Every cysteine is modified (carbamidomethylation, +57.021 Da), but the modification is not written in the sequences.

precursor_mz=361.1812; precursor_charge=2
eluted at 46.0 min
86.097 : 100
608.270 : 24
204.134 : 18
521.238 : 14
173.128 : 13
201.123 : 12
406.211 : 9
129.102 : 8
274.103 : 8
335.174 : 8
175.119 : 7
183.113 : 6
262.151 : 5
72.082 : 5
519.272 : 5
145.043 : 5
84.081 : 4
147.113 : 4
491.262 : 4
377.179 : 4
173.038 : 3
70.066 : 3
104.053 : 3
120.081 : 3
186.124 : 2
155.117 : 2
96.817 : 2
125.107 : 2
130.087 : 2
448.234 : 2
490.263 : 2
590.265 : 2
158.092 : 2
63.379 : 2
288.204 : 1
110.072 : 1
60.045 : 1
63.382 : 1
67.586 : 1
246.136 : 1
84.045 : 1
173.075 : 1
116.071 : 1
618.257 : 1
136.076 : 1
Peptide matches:
#1 LSDAMGK (prob. 99%)
Chemical formula: C29H52N8O11S | Monoisotopic mass: 720.3476 Da | Cleavages seen: 6 of 6 | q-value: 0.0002
Peak labels:
ion	m/z
y1 +K	147.113
y2 +G	204.134
y3 +M	335.174
y4 +A	406.211
y5 +D	521.238
y6 +S	608.270
b2 +LS	201.123
y1-H2O	129.102
y1-NH3	130.087
y2-H2O	186.124
y6-H2O	590.265
b2-H2O	183.113
a2	173.128
SDA internal	274.103
immonium S	60.045
immonium K-NH3	84.081
immonium L/I	86.097
immonium M	104.053

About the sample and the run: Conditions of this sample: organism: Synechococcus; treatment: uninfected. The digesting enzyme was trypsin. Spectra from Q Exactive, fragmentation method HCD.